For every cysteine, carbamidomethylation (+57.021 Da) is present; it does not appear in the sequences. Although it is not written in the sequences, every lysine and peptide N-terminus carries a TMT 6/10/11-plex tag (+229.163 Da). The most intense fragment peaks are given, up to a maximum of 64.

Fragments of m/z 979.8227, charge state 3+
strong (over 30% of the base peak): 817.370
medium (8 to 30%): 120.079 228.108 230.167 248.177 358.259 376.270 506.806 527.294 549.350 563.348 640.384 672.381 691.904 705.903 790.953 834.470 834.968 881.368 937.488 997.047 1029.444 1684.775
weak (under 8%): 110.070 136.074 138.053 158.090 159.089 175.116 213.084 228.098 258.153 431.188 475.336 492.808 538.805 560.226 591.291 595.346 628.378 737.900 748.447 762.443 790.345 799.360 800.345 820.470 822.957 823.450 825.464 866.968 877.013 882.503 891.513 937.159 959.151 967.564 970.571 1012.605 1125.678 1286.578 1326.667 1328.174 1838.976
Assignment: M[Oxidation]VDQKLPGMIGSLPDPFGEEM[Oxidation]R, 90%
Modifications: oxidation on M1 and oxidation on M21
Theoretical neutral mass: 2936.4852 Da
Precursor error: -13.2 ppm
Cleavages seen: 8 of 21
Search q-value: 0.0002
From protein: Acid ceramidase (Asah1, Q9WV54)
Residues: 95-116
Organism: Mus musculus
Peak annotations: 817.370 y7-CH4SO; 230.167 whole tag; 881.368 y7; 527.294 b3-CH4SO; 1029.444 y9-CH4SO; 1684.775 y16-CH4SO; 120.079 Imm-F; 672.381 b8++; 175.116 y1; 1286.578 y12-CH4SO; 538.805 b5++; 595.346 b6++; 1012.605 b5-CH4SO; 258.153 y2-CH4SO; 591.291 b3; 737.900 b9++; 158.090 y1-NH3; 560.226 PFGEE internal; 822.957 b11++; 431.188 PFGE internal

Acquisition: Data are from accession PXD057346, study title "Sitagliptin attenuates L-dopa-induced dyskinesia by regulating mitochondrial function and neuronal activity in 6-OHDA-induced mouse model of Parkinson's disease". Organism of origin: Mus musculus. Sample details: run type: fraction series; material: striatum; mixed conditions: vehicle + L-dopa and sitagliptin + L-dopa; fraction: fraction 09. The protease here was trypsin. Precursors were fragmented using HCD; instrument: Orbitrap Exploris 240.